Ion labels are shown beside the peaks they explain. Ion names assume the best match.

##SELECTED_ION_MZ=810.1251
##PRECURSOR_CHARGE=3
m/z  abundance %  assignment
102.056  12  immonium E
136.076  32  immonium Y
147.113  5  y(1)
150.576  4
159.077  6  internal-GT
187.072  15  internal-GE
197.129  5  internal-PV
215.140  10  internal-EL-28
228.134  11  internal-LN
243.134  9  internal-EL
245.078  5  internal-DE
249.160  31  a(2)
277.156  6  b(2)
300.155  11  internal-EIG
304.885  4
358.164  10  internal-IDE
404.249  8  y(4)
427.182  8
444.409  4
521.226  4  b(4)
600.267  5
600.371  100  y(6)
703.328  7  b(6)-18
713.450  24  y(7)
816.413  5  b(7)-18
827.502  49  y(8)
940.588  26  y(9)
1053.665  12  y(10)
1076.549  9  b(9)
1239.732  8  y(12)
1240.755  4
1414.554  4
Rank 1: YIDELSLIEIGEILNIPVGTVK
Reliability: 0.99
PTMs: none | Calculated monoisotopic mass: 2427.3512 Da | Error: +0.9 ppm | Intensity explained: 93% | Backbone bonds with an ion: 11 of 21 | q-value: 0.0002 | Taxon: Bacillus subtilis | Observed mass: 2427.353 Da | Order not shown by the fragments: Y1-I2, D3-E4, L5-E9, G11-E12, P17-V18, G19-V21

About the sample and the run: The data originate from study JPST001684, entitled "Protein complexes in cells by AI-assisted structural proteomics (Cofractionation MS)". The specimen is from Bacillus subtilis subsp. subtilis str. 168. Sample conditions: strain: 168. For digestion, trypsin was used. Spectra were acquired on Q Exactive.